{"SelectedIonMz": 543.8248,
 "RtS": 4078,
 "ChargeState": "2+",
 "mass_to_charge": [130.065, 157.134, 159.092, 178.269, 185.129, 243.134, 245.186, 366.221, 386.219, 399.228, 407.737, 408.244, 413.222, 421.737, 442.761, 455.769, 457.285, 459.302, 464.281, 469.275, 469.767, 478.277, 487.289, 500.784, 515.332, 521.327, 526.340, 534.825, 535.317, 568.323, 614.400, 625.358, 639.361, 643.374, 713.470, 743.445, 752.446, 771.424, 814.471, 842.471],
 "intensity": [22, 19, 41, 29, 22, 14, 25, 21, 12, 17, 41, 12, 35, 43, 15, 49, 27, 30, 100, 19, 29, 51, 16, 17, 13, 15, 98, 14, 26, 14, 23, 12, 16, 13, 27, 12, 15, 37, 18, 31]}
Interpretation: TRAKWQALL
Confidence: 99%
Mods: none
Bond coverage: 5 of 8
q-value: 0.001
Taxon: Homo sapiens
Order not fixed by the main ion series: T1-K4
Ion assignments:
159.092	imm. W
245.186	y2+
386.219	b6++
413.222	b7-NH3++
421.737	b7++
457.285	b4+
469.275	b8-H2O++
469.767	b8-NH3++
478.277	b8++
534.825	parent-H2O++
535.317	parent-NH3++
625.358	b5-H2O+
643.374	b5+
771.424	b6+
814.471	a7+
842.471	b7+

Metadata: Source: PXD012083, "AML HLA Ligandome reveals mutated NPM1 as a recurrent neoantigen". The sample originates from Homo sapiens. The sample: clinical group: acute myeloid leukemia; extract: HLA-bound peptides (immunoprecipitation). Undigested sample; no protease applied. Precursors were fragmented using HCD.